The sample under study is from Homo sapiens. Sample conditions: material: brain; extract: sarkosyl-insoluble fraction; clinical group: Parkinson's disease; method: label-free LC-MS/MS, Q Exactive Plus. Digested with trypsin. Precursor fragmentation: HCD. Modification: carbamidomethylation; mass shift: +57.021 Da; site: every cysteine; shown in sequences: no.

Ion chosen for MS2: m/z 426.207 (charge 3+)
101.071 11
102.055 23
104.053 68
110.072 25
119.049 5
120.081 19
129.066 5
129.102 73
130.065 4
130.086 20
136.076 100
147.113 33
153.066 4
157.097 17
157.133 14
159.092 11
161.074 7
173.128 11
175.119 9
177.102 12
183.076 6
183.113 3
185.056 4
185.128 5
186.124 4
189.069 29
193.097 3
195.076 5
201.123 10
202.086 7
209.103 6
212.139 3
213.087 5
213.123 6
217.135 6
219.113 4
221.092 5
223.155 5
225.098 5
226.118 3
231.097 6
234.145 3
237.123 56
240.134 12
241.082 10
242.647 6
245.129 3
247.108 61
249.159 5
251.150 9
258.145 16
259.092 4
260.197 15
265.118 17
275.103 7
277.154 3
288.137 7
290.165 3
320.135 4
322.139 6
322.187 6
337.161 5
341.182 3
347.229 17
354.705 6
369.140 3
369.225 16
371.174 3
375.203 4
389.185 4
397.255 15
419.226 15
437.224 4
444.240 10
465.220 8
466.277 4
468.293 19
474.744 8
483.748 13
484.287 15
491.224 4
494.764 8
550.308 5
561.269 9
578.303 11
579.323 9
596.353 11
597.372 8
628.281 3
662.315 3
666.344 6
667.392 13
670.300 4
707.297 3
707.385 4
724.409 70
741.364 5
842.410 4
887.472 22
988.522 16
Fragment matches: 147.113 -> y1 | 260.197 -> y2 | 347.229 -> y3 | 484.287 -> y4 | 242.647 -> y4^2 | 597.372 -> y5 | 129.102 -> y1-H2O | 130.086 -> y1-NH3 | 466.277 -> y4-H2O | 354.705 -> y6-H2O^2 | 419.226 -> y7-H2O^2 | 483.748 -> y8-H2O^2 | 275.103 -> b2-H2O | 102.055 -> a1 | 265.118 -> a2 | 110.072 -> imm(H) | 136.076 -> imm(Y)
Candidates:
#1 EYEEEIHSLK, confident
Modifications: none | Explained intensity: 32% | Protein match: Ras/Rap GTPase-activating protein SynGAP (SYNGAP1, Q96PV0) | Order taken from the database: E1-E5
Likely co-fragmented peptide: MGVTYGAQAHLK (3+, m/z 425.89): 189.069 -> b2 | 288.137 -> b3 | 389.185 -> b4 | 397.255 -> y3 | 468.293 -> y4 | 596.353 -> y5 | 667.392 -> y6 | 724.409 -> y7 | 887.472 -> y8 | 988.522 -> y9